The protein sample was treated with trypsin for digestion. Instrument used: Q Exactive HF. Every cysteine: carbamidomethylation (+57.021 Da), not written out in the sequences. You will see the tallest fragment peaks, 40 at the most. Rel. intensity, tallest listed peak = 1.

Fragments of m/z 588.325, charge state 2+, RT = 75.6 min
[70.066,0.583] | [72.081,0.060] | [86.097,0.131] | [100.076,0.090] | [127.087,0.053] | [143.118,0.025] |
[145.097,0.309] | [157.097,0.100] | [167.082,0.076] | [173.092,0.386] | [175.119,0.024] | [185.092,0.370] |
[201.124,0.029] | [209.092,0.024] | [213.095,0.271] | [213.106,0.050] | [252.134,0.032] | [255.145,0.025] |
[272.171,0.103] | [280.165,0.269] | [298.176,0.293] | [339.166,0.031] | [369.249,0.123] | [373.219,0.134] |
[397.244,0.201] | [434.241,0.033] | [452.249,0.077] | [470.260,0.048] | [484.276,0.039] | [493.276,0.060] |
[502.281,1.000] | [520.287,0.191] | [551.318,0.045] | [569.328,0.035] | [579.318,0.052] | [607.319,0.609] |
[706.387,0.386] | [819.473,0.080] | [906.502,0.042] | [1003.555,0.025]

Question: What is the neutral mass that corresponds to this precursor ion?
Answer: With 1.00728 as the proton mass, (m/z − 1.00728) × 2 = 1174.635 Da.

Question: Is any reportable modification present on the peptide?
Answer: No, none to report.

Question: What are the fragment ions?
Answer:
175.119,y1
272.171,y2
373.219,y3
520.287,y4
607.319,y5
706.387,y6
819.473,y7
906.502,y8
1003.555,y9
502.281,y9(2+)
173.092,b2
470.260,b5
569.328,b6
255.145,y2-17
493.276,y9-18(2+)
252.134,b3-18
339.166,b4-18
452.249,b5-18
551.318,b6-18
145.097,a2
579.318,p-18(2+)
157.097,PS-28 internal
167.082,PS-18 internal
185.092,PS internal
201.124,SL internal
280.165,PSL-18 internal
298.176,PSL internal
397.244,PSLV internal
484.276,PSLVS internal
70.066,P immonium
72.081,V immonium
86.097,L/I immonium

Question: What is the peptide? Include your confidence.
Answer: ATPSLVSFTPR [99%]

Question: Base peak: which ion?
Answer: The ion at m/z 502.281 is y9(2+), corresponding to the last 9 residues (PSLVSFTPR), charge 2+.

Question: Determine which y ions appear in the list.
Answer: y1, y2, y3, y4, y5, y6, y7, y8 and y9.

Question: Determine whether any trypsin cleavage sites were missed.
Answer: The peptide contains none.